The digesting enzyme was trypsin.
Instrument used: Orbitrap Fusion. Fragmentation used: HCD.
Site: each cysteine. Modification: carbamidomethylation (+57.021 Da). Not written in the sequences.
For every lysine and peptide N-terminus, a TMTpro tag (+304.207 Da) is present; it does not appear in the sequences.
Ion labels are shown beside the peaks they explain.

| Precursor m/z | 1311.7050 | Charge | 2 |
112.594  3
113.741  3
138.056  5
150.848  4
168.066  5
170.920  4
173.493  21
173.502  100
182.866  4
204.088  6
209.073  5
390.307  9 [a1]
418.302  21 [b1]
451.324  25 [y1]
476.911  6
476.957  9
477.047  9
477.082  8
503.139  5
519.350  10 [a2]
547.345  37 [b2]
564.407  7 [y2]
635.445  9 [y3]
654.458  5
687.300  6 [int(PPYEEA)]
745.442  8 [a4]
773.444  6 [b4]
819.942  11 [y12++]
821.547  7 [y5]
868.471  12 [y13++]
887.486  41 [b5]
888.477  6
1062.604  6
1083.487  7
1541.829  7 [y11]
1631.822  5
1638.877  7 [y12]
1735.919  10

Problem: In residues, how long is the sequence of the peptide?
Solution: 18 residues long.

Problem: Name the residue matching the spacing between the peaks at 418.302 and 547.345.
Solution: Gap of 129.043 observed, consistent with residue mass 129.043 for glutamate (E).

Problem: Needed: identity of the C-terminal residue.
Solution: Lysine, symbol K.

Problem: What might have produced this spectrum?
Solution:
1. LEPENPPPYEEAMSVALK [0.99]

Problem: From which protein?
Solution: Reticulon-4 (Rtn4, Q99P72), residues 630 to 647.